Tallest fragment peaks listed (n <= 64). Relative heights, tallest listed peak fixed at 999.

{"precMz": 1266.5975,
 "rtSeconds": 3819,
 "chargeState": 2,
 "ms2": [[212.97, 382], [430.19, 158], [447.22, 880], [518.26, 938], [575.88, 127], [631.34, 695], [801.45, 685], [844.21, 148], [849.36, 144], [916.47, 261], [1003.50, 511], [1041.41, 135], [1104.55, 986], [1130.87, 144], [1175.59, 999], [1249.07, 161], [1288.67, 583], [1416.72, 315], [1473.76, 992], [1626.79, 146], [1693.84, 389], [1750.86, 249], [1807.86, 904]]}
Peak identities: 1175.59 [y12] | 1473.76 [y16] | 1104.55 [y11] | 518.26 [y5] | 1807.86 [y20] | 447.22 [y4] | 631.34 [y6] | 801.45 [y8] | 1288.67 [y13] | 1003.50 [y10] | 1693.84 [y18] | 1416.72 [y15] | 916.47 [y9] | 1750.86 [y19] | 430.19 [b5-H2O] | 1041.41 [b12-H2O]
Peptide: VSSSSGGYGGGYGGALATSDGLLAGNEK (prob. 99%)
Modified residues: none | Calculated mass: 2531.1776 Da | Mass error: +1.1 ppm | Explained intensity: 89% | Bond coverage: 14 of 27 | Source protein: Keratin, type I cytoskeletal 19 (KRT19, P08728) | Residues: 53-80 | Termini: one end was not made by the enzyme

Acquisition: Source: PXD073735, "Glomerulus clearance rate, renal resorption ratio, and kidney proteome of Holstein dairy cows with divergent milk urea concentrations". The analysed material came from Bos taurus. The sample: strain: German Holstein; material: kidney cortex and medulla; medium: total mixed ration, 15% crude protein. The proteins had been digested by trypsin. Acquired on Q Exactive HF.